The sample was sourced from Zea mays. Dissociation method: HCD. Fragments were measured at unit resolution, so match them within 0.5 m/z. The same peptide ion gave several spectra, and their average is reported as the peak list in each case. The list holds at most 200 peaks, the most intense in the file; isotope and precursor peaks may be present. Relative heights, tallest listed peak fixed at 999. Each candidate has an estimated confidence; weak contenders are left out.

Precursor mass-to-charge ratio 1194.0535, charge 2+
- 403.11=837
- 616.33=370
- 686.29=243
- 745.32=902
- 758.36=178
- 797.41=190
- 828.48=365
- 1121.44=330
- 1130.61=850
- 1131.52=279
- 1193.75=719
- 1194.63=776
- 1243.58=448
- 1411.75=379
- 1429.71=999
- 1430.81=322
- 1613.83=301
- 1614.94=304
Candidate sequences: {"ENQAPAYALGEIDEAAPGAENEK": "about even, 60%"}
Peak assignments: [(797.41, "y8-H2O"), (828.48, "b8-NH3"), (1130.61, "y11"), (1131.52, "y11 13C"), (1243.58, "y12"), (1429.71, "y14"), (1430.81, "y14 13C"), (1613.83, "y16"), (1614.94, "y16 13C")]